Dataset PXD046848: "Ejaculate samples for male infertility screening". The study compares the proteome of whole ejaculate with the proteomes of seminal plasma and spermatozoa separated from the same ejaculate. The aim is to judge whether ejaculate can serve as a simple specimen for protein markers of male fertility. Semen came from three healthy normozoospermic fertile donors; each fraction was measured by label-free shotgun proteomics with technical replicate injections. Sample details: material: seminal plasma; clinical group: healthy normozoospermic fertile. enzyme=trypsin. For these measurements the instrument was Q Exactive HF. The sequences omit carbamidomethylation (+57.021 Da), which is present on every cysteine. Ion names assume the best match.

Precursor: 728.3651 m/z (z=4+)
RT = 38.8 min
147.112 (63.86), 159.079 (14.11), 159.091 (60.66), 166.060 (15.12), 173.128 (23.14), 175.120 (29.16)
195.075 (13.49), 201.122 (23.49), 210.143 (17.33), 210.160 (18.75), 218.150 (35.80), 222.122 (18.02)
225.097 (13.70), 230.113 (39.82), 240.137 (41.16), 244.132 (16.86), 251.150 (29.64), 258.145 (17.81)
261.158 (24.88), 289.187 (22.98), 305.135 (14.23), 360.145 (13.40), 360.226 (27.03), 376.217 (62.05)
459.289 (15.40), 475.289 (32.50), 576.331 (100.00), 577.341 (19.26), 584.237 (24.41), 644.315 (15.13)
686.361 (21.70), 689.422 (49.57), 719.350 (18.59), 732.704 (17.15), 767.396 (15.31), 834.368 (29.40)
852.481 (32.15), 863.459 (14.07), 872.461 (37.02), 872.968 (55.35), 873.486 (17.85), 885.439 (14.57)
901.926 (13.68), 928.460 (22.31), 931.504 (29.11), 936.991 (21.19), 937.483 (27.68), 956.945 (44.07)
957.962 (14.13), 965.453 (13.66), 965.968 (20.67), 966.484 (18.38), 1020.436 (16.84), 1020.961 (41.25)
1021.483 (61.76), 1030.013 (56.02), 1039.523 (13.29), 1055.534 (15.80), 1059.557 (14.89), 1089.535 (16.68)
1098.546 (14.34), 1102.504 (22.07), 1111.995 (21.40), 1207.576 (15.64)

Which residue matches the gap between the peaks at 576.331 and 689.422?
Taking the difference yields 113.091, in agreement with leucine or isoleucine (L/I), residue mass 113.084.

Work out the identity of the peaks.
y6: 576.331
y1: 147.112
y4: 376.217
b18-NH3²⁺: 1021.483
immonium W: 159.091
y17²⁺ M+1: 872.968
y7: 689.422
b17-H2O²⁺: 956.945
b18-H2O²⁺: 1020.961
b2-H2O: 240.137
internal SAA: 230.113
y17²⁺: 872.461
y2: 218.150
y5: 475.289
y8: 852.481
internal LH: 251.150
b7-H2O: 834.368
b5-H2O: 584.237
y2-NH3: 201.122
y3: 289.187
b19-H2O²⁺: 1102.504
y18²⁺: 936.991
b17²⁺: 965.968
b2: 258.145
y20³⁺: 732.704
b8-H2O: 1020.436
y15²⁺: 767.396
b17³⁺: 644.315
y20²⁺: 1098.546
y17-H2O²⁺: 863.459

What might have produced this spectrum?
EKDNDLHWEPIRDPAGGQYLTVSAAK
Conf.: 0.99

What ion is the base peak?
Ion: y6. m/z: 576.331. Corresponds to the last 6 residues (TVSAAK), charge 1+.

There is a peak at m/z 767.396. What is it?
m/z 767.396 is due to y15²⁺, that is, the last 15 residues (RDPAGGQYLTVSAAK), charge 2+.

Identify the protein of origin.
Nephronectin (NPNT, Q6UXI9), residues 434 to 459.

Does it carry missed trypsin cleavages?
The missed-cleavage count is 2, with no cut after K2 and R12.